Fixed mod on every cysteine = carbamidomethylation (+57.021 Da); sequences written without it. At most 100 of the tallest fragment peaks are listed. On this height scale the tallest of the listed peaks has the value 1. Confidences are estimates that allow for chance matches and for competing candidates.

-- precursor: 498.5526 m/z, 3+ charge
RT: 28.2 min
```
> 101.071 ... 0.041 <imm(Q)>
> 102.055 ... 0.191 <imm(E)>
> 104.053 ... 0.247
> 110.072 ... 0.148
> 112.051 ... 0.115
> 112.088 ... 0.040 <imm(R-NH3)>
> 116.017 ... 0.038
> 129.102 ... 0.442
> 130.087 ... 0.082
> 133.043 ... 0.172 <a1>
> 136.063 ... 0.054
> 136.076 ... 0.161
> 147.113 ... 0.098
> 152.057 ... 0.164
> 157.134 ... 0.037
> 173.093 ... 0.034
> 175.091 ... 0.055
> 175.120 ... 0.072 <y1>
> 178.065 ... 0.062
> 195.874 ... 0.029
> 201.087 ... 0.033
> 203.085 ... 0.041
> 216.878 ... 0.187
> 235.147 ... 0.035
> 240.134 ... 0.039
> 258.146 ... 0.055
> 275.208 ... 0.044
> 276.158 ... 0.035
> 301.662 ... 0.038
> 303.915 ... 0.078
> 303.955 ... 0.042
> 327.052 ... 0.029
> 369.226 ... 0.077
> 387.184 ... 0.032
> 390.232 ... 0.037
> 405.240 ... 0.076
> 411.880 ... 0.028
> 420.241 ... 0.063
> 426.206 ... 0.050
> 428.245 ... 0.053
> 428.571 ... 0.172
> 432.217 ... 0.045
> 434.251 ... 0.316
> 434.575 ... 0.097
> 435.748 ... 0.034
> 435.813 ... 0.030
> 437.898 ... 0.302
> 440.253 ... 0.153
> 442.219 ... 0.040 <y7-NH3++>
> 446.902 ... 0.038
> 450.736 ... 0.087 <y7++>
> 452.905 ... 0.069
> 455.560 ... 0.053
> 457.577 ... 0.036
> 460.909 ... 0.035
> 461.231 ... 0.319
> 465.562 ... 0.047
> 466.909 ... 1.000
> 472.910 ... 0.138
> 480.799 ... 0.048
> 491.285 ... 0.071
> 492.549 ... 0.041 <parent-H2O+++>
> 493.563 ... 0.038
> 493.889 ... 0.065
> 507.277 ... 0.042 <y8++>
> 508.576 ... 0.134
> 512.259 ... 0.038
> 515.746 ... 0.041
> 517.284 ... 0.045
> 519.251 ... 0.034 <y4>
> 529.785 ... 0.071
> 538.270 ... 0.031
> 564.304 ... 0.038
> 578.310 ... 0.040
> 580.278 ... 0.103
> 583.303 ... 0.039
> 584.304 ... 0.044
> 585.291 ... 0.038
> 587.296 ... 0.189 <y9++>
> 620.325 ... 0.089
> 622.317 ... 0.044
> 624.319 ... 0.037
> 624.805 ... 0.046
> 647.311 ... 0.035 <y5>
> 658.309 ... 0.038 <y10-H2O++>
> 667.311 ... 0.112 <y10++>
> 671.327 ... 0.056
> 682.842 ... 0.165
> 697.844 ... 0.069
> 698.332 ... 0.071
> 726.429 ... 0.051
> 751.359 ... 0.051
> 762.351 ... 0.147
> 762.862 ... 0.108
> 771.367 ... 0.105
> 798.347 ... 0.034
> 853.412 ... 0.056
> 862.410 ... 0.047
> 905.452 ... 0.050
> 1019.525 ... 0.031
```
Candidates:
  CCCLRPQESQR, probability 90%
Formula: C56H96N22O20S3
Explained intensity: 13%
Source protein: F-box only protein 38 (Fbxo38, Q8BMI0)
Position in protein: 782-792
Measured neutral mass: 1492.636 Da
Stretches of unproven order: R5-P6, E8-Q10

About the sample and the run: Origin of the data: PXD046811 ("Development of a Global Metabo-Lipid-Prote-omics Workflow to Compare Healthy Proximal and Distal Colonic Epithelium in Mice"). Species sampled: Mus musculus. Recorded for this sample: genotype: wild type; health: healthy. Protein cleavage by trypsin. MS/MS on Q Exactive HF-X, fragmentation by HCD.